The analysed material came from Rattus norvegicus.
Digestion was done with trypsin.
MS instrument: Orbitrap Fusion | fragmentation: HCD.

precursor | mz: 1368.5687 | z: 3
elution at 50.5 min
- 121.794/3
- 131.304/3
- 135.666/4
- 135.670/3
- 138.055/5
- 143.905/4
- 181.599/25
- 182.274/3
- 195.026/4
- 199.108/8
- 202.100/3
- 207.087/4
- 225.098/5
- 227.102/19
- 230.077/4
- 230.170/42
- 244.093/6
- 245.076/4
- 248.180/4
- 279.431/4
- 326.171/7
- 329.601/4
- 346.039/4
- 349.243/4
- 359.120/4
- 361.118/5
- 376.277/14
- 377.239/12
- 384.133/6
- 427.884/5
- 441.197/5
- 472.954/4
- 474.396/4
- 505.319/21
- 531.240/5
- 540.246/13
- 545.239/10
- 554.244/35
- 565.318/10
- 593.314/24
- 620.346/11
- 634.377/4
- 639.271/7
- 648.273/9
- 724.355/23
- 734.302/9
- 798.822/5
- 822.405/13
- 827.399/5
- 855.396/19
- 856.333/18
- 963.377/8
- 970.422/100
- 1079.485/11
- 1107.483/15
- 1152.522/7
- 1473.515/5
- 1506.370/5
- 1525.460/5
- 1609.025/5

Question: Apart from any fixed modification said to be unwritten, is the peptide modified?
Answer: Yes - a TMT 6/10/11-plex tag on the N-terminus and a TMT 6/10/11-plex tag on K33.

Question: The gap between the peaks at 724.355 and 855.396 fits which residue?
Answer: Between the peaks lies a gap of 131.041, matching methionine (M), for which the residue mass is 131.040.

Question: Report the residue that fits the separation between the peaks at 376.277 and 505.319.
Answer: The gap amounts to 129.042; the matching residue is glutamate (E) at residue mass 129.043.

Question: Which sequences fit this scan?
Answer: (tmt)-FSEMMDHMGGDEDVDLPEVDGADDDSQDSDDEK(tmt)
Chance of being right: 99%

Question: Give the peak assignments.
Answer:
376.277 y1
505.319 y2
620.346 y3
822.405 y5
1152.522 y8
377.239 b1
593.314 b3
724.355 b4
855.396 b5
970.422 b6
1107.483 b7
554.244 b7++
648.273 b9++
734.302 b11++
798.822 b12++
856.333 b13++
963.377 b15++
545.239 b7-H2O++
639.271 b9-H2O++
349.243 a1
565.318 a3
827.399 a5
1079.485 a7
199.108 int(PE-CO)
227.102 int(PE)
230.077 int(GGD)
244.093 int(QD)
245.076 int(DE)
326.171 int(DLP)
359.120 int(GGDE)
361.118 int(MGGD)
384.133 int(MDH)
441.197 int(PEVD)
230.170 cleaved tag